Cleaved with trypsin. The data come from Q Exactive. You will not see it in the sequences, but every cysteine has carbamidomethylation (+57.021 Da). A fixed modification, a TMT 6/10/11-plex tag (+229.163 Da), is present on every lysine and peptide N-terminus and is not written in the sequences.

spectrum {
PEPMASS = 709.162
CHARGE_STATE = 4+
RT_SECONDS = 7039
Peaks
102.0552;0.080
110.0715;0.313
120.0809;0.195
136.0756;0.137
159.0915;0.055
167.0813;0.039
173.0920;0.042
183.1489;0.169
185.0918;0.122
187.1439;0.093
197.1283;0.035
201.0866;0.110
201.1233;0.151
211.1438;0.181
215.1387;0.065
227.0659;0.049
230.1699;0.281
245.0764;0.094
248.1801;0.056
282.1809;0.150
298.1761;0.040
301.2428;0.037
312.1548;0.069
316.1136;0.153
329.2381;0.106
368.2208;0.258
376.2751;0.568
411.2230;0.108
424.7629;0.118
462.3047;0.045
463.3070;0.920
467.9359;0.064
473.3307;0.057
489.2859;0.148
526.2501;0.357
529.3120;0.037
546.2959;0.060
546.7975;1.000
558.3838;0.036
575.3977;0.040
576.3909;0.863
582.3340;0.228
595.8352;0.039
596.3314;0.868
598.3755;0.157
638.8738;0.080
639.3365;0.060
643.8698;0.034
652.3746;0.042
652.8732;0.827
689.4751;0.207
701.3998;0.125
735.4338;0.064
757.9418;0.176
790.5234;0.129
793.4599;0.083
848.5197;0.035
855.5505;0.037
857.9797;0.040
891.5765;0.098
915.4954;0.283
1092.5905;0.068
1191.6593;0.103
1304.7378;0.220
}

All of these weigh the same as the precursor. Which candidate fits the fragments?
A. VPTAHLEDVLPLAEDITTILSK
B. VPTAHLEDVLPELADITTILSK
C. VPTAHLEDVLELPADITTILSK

A. b and y ions matched in the spectrum: 24 for A, 22 for B and 21 for C.

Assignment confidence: 0.99
Identified fragments: 376.2751 -> y1 +K; 463.3070 -> y2 +S; 576.3909 -> y3 +L; 689.4751 -> y4 +I; 790.5234 -> y5 +T; 891.5765 -> y6 +T; 329.2381 -> b1 +V; 598.3755 -> b4 +PTA; 735.4338 -> b5 +H; 368.2208 -> b5²⁺; 848.5197 -> b6 +L; 424.7629 -> b6²⁺; 489.2859 -> b7²⁺ +E; 1092.5905 -> b8 +D; 546.7975 -> b8²⁺; 1191.6593 -> b9 +V; 596.3314 -> b9²⁺; 1304.7378 -> b10 +L; 652.8732 -> b10²⁺; 701.3998 -> b11²⁺ +P; 757.9418 -> b12²⁺ +L; 793.4599 -> b13²⁺ +A; 857.9797 -> b14²⁺ +E; 915.4954 -> b15²⁺ +D; 558.3838 -> y3-H2O; 643.8698 -> b10-H2O²⁺; 301.2428 -> a1; 173.0920 -> internal-TA; 183.1489 -> internal-LP-CO; 187.1439 -> internal-IT-CO; 197.1283 -> internal-IT-H2O; 201.0866 -> internal-AE; 201.1233 -> internal-LS; 211.1438 -> internal-LP; 215.1387 -> internal-IT; 227.0659 -> internal-ED-H2O; 245.0764 -> internal-ED; 282.1809 -> internal-PLA; 316.1136 -> internal-AED; 411.2230 -> internal-PLAE; 526.2501 -> internal-PLAED; 639.3365 -> internal-PLAEDI; 102.0552 -> immonium E; 110.0715 -> immonium H; 230.1699 -> tag ion